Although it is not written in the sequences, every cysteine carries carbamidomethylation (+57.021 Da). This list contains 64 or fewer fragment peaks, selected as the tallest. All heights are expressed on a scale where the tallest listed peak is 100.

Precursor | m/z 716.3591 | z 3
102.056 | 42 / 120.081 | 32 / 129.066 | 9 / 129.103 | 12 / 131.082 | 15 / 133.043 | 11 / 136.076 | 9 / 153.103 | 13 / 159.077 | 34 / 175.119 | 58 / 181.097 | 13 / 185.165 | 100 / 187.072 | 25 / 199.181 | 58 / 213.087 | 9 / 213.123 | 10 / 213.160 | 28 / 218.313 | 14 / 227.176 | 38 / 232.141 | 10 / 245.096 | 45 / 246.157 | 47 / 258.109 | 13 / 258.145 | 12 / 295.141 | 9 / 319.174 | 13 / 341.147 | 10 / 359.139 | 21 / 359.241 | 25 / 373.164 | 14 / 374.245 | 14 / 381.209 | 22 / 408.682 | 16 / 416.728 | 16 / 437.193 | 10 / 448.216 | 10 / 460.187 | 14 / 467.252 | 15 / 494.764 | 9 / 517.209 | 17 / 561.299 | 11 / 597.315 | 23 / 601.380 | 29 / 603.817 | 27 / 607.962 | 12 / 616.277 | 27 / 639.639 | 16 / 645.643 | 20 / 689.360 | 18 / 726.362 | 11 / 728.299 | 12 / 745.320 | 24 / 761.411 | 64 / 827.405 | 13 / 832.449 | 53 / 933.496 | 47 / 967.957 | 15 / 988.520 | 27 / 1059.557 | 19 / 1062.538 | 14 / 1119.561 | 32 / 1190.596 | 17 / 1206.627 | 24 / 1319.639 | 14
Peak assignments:
ion	m/z
imm E	102.056
int(AG)	129.066
int(TG-CO)	131.082
imm C(cam)	133.043
int(TG)	159.077
y1	175.119
a2	185.165
int(GE)	187.072
b2	213.160
int(PM[Oxidation])	245.096
y2	246.157
int(EAG)	258.109
int(TGV)	258.145
int(PM[Oxidation]N)	359.139
y3	359.241
y5++	381.209
y6++	416.728
int(PM[Oxidation]NT)	460.187
y7++	467.252
int(PM[Oxidation]NTG)	517.209
y4	601.380
int(PM[Oxidation]NTGV)	616.277
y17+++	645.643
y5	761.411
y6	832.449
y7	933.496
y17++	967.957
y8	1062.538
y9	1119.561
y10	1190.596
y11	1319.639
Assignment: VLPM[Oxidation]NTGVEAGETACK[GG]LAR - 0.99
Explained intensity: 62%
Bond coverage: 12 of 18
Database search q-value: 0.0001
Protein's organism: Homo sapiens
Neutral mass: 2146.055 Da
Stretches of unproven order: V1-L2, P3-V8

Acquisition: The origin of the sample is Homo sapiens. The sample: strain: U2OS; material: cells; treatment: MG132 (proteasome inhibitor); dose: 10 µM; time: 4 h; medium: DMEM with 10% fetal bovine serum; extract: diGly (K-ε-GG) antibody enrichment; fraction: pool P2. The enzyme used for digestion was trypsin. Instrument: Q Exactive; fragmentation: HCD.